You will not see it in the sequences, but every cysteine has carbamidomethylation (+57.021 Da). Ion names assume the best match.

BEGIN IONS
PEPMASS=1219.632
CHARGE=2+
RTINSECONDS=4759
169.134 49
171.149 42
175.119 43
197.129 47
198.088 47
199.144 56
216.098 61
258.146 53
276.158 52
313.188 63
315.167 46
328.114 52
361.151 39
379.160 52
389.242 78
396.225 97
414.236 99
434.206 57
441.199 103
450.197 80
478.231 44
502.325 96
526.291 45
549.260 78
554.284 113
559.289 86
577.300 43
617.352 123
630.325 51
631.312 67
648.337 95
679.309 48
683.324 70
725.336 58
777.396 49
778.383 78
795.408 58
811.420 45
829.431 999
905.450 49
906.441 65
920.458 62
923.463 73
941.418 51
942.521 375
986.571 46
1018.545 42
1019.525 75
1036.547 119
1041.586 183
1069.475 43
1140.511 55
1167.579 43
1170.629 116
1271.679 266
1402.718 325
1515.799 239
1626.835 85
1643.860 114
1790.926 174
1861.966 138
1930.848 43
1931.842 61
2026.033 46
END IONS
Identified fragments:
- y2+ +EK, 276.158
- y3+ +I, 389.242
- y4+ +L, 502.325
- y5+ +D, 617.352
- y7+ +PD, 829.431
- y8+ +L, 942.521
- y9+ +V, 1041.586
- y10+ +E, 1170.629
- y11+ +T, 1271.679
- y12+ +M, 1402.718
- y13+ +L, 1515.799
- y14+ +Q, 1643.860
- y15+ +F, 1790.926
- y16+ +A, 1861.966
- b2+ +VV, 199.144
- b3+ +N, 313.188
- b4+ +T, 414.236
- b5+ +Y, 577.300
- b6+ +A, 648.337
- b7+ +F, 795.408
- b8+ +Q, 923.463
- b9+ +L, 1036.547
- y2-H2O+, 258.146
- y7-H2O+, 811.420
- y14-NH3+, 1626.835
- b4-H2O+, 396.225
- b5-H2O+, 559.289
- b6-H2O+, 630.325
- b6-NH3+, 631.312
- b7-H2O+, 777.396
- b7-NH3+, 778.383
- b8-H2O+, 905.450
- b8-NH3+, 906.441
- b9-H2O+, 1018.545
- b9-NH3+, 1019.525
- a2+, 171.149
- internal NT-H2O, 198.088
- internal NT, 216.098
- internal VNT, 315.167
- internal PDD, 328.114
- internal NTY-H2O, 361.151
- internal NTY, 379.160
- internal LPDD, 441.199
- internal NTYA, 450.197
- internal VNTY, 478.231
- internal PDDLI, 554.284
- internal PDDLIE, 683.324
Best match: VVNTYAFQLMTEVLPDDLIEK, 99%
Modifications: none; Formula: C111H176N24O35S; Share of listed intensity explained: 86%; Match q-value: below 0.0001; Neutral mass: 2437.249 Da; Residues whose order the peaks leave open: P15-D16, E20-K21

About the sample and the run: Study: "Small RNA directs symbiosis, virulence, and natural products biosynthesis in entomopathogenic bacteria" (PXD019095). The sample was prepared from Photorhabdus laumondii. The enzyme used for digestion was trypsin. Which instrument? Q Exactive.